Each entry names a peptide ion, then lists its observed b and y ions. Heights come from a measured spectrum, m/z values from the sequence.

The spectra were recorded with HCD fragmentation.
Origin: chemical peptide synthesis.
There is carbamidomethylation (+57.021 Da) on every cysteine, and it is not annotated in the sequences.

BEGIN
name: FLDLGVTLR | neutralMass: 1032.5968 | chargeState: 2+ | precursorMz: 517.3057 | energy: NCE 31
Mass,int,Ion
175.1190,5.00,y1
261.1598,22.00,b2
288.2030,2.00,y2
376.1867,35.01,b3
389.2507,8.00,y3
488.3191,7.00,y4
545.3406,50.00,y5
658.4246,31.01,y6
773.4516,100.00,y7
886.5356,11.00,y8
END

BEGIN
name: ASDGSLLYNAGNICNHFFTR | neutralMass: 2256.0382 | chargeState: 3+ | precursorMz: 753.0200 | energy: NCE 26
Mass,int,Ion
159.0764,11.00,b2
175.1190,4.00,y1
274.1034,3.00,b3
276.1666,4.00,y2
331.1248,5.00,b4
418.1569,6.00,b5
423.2350,7.00,y3
491.2216,3.00,y7^2
531.2409,8.00,b6
547.7637,2.00,y8^2
570.3035,8.00,y4
604.7851,3.00,y9^2
633.2958,16.00,y10^2
644.3250,6.00,b7
668.8144,20.00,y11^2
707.3624,5.00,y5
725.8359,42.99,y12^2
807.3676,100.00,y13^2
821.4053,5.00,y6
863.9095,66.02,y14^2
920.4516,25.00,y15^2
963.9676,10.00,y16^2
981.4360,12.00,y7
991.4467,1.00,b18^2
992.4683,13.00,b10
1041.9706,3.00,b19^2
1049.9918,12.00,y18^2
1093.5078,3.00,y19^2
1094.5200,6.00,y8
1208.5630,2.00,y9
1265.5844,7.00,y10
1336.6215,3.00,y11
1450.6644,3.00,y12
1613.7278,1.00,y13
END

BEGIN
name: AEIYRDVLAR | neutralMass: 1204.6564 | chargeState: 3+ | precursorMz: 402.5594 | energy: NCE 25
Mass,int,Ion
175.1190,2.00,y1
201.0870,14.00,b2
246.1561,2.00,y2
359.2401,5.00,y3
365.2219,3.00,y6^2
446.7536,24.00,y7^2
458.3085,2.00,y4
503.2956,100.00,y8^2
567.8170,26.00,y9^2
573.3355,1.00,y5
END

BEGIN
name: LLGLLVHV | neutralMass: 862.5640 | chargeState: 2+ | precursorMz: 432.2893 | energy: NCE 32
Mass,int,Ion
118.0863,6.00,y1
227.1754,17.00,b2
255.1452,100.00,y2
284.1969,33.01,b3
354.2136,18.99,y3
397.2809,3.00,b4
467.2976,11.00,y4
580.3817,5.00,y5
637.4032,58.98,y6
750.4872,15.00,y7
END

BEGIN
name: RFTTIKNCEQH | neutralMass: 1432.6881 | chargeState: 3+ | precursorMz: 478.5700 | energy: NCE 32
Mass,int,Ion
156.0768,100.00,y1
284.1353,8.00,y2
304.1768,5.00,b2
405.2245,14.00,b3
408.1769,12.00,y6^2
413.1779,9.00,y3
431.2507,12.00,b7^2
506.2722,83.98,b4
511.2660,5.00,b8^2
573.2086,27.00,y4
575.7873,15.00,b9^2
619.3562,64.01,b5
639.8166,5.00,b10^2
687.2515,50.98,y5
747.4512,29.00,b6
815.3464,15.00,y6
END

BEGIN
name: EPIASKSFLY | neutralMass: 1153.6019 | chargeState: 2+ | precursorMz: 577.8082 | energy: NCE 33
Mass,int,Ion
182.0812,100.00,y1
227.1026,6.00,b2
295.1652,23.00,y2
411.2238,2.00,b4
464.7606,1.00,y8^2
513.2869,10.00,y9^2
626.3508,1.00,b6
657.3607,17.00,y5
744.3926,31.01,y6
815.4298,47.00,y7
860.4512,2.00,b8
928.5139,16.00,y8
973.5353,2.00,b9
END

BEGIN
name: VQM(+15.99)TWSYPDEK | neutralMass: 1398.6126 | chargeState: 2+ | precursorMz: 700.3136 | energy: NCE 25
Mass,int,Ion
147.1128,6.00,y1
228.1343,85.01,b2
276.1554,22.00,y2
375.1697,27.00,b3
391.1823,6.00,y3
476.2173,12.00,b4
488.2351,100.00,y4
586.7501,14.00,y9^2
650.7794,27.00,y10^2
651.2985,37.01,y5
662.2966,7.00,b5
738.3304,52.00,y6
749.3287,4.00,b6
912.3920,6.00,b7
924.4098,34.01,y7
1025.4574,43.99,y8
1172.4928,77.00,y9
END

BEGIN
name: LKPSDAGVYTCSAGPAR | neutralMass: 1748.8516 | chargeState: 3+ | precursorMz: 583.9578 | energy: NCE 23
Mass,int,Ion
172.1080,3.00,y3^2
175.1190,5.00,y1
242.1863,46.00,b2
279.6534,5.00,y6^2
343.2088,20.00,y3
359.6687,32.01,y7^2
384.7162,8.00,b8^2
400.2303,93.99,y4
410.1925,36.01,y8^2
466.2478,8.00,b9^2
471.2674,58.01,y5
491.7242,34.01,y9^2
516.7717,15.00,b10^2
558.2994,100.00,y6
596.7870,8.00,b11^2
612.3351,3.00,b6
640.3030,8.00,b12^2
669.3566,18.01,b7
675.8215,7.00,b13^2
704.3323,4.00,b14^2
718.3301,81.01,y7
754.8436,74.02,y15^2
768.4250,62.01,b8
819.3777,56.01,y8
931.4883,35.01,b9
982.4411,28.00,y9
1032.5360,13.00,b10
1138.5310,1.00,y11
1192.5667,4.00,b11
END

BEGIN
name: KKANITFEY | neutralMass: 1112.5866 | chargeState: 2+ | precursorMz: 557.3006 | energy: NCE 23
Mass,int,Ion
182.0812,50.00,y1
311.1237,16.66,y2
466.7636,100.00,b8^2
555.3613,25.00,b5
559.2399,8.33,y4
656.4090,25.00,b6
803.4774,41.67,b7
932.5200,58.35,b8
END

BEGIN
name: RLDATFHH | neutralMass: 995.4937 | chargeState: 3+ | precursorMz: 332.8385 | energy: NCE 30
Mass,int,Ion
156.0768,54.00,y1
220.6057,3.00,y3^2
270.1924,20.00,b2
271.1295,3.00,y4^2
293.1357,13.00,y2
385.2194,100.00,b3
440.2041,11.00,y3
456.2565,29.00,b4
541.2518,5.00,y4
557.3042,4.00,b5
END

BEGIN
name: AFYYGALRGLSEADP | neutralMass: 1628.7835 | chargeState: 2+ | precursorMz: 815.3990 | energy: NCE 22
Mass,int,Ion
116.0706,100.00,y1
219.1128,27.00,b2
231.0975,71.00,y2
302.1347,10.00,y3
382.1761,42.99,b3
431.1772,8.00,y4
518.2093,18.99,y5
545.2394,8.00,b4
556.7980,3.00,b10^2
600.3140,3.00,b11^2
602.2609,6.00,b5
624.8146,4.00,y12^2
664.8353,14.00,b12^2
673.2980,11.00,b6
688.3148,5.00,y7
700.3539,13.00,b13^2
706.3463,8.00,y13^2
757.8674,83.98,b14^2
786.3821,8.00,b7
844.4159,10.00,y8
942.4832,22.00,b8
957.5000,9.00,y9
999.5047,3.00,b9
1028.5371,5.00,y10
1085.5586,21.00,y11
1112.5887,45.00,b10
1199.6207,12.00,b11
1248.6219,12.00,y12
1328.6633,10.00,b12
1399.7004,25.00,b13
1411.6852,4.00,y13
1514.7274,36.01,b14
END